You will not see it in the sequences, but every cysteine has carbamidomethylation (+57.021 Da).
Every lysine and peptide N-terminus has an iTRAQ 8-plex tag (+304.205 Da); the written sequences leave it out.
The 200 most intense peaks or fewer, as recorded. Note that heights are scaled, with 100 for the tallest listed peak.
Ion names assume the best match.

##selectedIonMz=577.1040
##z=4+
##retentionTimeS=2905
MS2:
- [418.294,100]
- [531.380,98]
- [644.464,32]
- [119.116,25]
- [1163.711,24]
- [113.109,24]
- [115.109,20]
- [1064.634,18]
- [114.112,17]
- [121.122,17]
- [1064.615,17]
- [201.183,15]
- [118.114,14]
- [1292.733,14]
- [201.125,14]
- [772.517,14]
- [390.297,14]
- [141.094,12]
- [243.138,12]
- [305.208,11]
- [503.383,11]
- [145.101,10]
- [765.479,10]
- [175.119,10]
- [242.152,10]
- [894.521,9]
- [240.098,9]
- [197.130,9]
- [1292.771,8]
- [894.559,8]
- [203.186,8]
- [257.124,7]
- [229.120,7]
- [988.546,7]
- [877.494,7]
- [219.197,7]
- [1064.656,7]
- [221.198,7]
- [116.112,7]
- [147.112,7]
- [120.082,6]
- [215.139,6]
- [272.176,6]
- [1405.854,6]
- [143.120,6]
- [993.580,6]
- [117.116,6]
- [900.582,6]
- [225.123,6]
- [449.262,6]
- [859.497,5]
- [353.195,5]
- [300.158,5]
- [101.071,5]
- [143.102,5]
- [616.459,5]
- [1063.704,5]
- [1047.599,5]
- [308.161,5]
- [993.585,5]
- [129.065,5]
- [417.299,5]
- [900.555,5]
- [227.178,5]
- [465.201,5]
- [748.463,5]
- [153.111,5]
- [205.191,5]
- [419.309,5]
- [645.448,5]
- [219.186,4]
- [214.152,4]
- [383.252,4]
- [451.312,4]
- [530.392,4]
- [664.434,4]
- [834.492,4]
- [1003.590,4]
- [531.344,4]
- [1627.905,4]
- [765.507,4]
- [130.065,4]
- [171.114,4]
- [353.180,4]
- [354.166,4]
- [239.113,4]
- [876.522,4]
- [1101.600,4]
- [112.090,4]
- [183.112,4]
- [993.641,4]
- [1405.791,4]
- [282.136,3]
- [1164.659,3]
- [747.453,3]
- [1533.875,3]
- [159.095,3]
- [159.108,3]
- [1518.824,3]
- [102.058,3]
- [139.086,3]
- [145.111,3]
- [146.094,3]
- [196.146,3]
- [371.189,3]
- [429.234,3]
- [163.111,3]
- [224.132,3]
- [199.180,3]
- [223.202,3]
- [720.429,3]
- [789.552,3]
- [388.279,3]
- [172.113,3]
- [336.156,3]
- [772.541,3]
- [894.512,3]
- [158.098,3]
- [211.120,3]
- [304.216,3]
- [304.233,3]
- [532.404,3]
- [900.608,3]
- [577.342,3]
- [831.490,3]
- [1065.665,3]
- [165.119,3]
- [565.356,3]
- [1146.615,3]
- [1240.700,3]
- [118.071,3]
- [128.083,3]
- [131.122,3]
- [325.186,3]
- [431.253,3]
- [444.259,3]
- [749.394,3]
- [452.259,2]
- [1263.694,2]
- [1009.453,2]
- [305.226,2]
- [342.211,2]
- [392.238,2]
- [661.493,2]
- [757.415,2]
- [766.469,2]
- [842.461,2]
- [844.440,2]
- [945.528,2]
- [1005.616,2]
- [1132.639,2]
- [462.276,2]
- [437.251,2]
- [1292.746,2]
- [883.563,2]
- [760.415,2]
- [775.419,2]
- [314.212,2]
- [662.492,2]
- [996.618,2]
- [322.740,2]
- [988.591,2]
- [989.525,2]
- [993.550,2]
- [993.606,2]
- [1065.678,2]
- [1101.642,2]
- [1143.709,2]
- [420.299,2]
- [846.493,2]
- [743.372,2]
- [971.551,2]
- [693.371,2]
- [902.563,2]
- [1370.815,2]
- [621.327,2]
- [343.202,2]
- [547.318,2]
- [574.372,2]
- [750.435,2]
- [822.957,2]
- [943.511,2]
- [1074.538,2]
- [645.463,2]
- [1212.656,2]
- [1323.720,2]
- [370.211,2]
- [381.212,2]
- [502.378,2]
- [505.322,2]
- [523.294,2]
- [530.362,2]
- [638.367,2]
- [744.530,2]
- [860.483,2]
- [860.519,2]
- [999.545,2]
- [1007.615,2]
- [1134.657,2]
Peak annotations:
mz,ion
101.071,Imm-Q
113.109,tag reporter
114.112,tag reporter
115.109,tag reporter
116.112,tag reporter
117.116,tag reporter
118.114,tag reporter
119.116,tag reporter
121.122,tag reporter
171.114,int. VA
175.119,y1
257.124,int. QQ
304.216,y2 2+
353.180,int. QLE-H2O
371.189,int. QLE
383.252,y4 2+
390.297,a1
418.294,b1
503.383,a2
531.380,b2
616.459,a3
638.367,y9-NH3 2+
644.464,b3
645.463,b3 M+1
664.434,y3
744.530,a4
748.463,y4-NH3
765.479,y4
772.517,b4
822.957,y12-NH3 2+
831.490,y12 2+
876.522,y5-H2O
877.494,y5-NH3
883.563,b5-NH3
894.521,y5
900.582,b5
993.585,y6
996.618,b6-NH3
1047.599,y7-NH3
1064.634,y7
1163.711,y8
1292.733,y9
1405.854,y10
1533.875,y11
Plausible peptides: {"LLLQQLEVAVETGKR": "very high"}
Modified residues: only the fixed ones; Molecular formula: C89[13C]14H181N27[15N]2O29; Bond coverage: 14 of 14; Organism: Mus musculus; Precursor neutral mass: 2304.387 Da; Order not shown by the fragments: none

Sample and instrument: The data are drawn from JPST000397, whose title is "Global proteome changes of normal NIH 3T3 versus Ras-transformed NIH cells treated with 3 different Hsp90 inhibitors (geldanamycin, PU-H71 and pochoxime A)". Derived from Mus musculus. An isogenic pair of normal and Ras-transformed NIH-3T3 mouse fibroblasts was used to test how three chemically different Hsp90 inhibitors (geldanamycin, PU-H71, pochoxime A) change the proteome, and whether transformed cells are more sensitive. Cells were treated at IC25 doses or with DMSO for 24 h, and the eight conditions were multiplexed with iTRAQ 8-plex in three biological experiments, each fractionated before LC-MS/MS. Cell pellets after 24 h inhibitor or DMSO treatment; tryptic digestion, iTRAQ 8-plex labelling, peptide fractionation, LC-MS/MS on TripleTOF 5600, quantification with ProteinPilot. Recorded for this sample: material: cultured fibroblast cells; time: 24 h treatment; medium: DMEM with 10% fetal bovine serum; mixed in run: normal NIH-3T3 and Ras-transformed NIH-3T3 cells treated with vehicle (DMSO), geldanamycin, PU-H71 or pochoxime A. The sample was digested using trypsin. The instrument in this experiment was TripleTOF 5600.